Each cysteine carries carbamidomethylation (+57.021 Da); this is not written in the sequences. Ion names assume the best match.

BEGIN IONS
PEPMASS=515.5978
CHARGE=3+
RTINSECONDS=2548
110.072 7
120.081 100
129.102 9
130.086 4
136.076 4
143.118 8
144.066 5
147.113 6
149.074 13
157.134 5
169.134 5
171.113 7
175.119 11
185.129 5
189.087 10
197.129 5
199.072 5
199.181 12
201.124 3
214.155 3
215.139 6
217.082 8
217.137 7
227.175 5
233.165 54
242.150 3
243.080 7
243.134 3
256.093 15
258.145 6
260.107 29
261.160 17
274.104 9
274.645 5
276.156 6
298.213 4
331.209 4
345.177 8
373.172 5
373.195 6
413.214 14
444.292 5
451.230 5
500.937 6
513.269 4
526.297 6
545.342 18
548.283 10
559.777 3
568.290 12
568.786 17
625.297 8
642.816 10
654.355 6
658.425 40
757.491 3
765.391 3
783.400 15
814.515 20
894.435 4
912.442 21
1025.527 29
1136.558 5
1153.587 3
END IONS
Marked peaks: 147.113 = y1, 276.156 = y2, 413.214 = y3, 526.297 = y4, 654.355 = y5, 783.400 = y6, 912.442 = y7, 1025.527 = y8, 513.269 = y8^2, 1153.587 = y9, 642.816 = y10^2, 261.160 = b2, 129.102 = y1-H2O, 130.086 = y1-NH3, 258.145 = y2-H2O, 765.391 = y6-H2O, 894.435 = y7-H2O, 1136.558 = y9-NH3, 568.290 = y9-H2O^2, 568.786 = y9-NH3^2, 233.165 = a2, 214.155 = int. QL-CO, 215.139 = int. LE-CO, 242.150 = int. QL, 243.134 = int. LE, 260.107 = int. MQ, 110.072 = imm. H, 120.081 = imm. F
Interpretation: FLMQLEEQLHEK
Probability correct: 99%
Mass error: +0.7 ppm
Share of listed intensity explained: 57%
Source protein: ATP-dependent Clp protease ATP-binding subunit ClpA (clpA, Q0K794)
Probably mixed in: DTGVITLGVR [z=2] - 175.119 = y1, 217.082 = b2, 274.104 = b3, 331.209 = y3, 373.172 = b4, 444.292 = y4, 545.342 = y5, 658.425 = y6, 757.491 = y7, 814.515 = y8

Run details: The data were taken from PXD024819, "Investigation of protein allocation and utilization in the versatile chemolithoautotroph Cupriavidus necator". Source organism: Cupriavidus necator H16. Recorded for this sample: strain: H16 (DSM 428); genome: GCA_000009285.2; material: whole cells; setting: chemostat steady state; medium: minimal medium, ammonium limitation (fructose carbon source); dilution rate: 0.25 per hour. The proteins underwent trypsin digestion. Mass spectrometer Q Exactive HF, fragmentation HCD.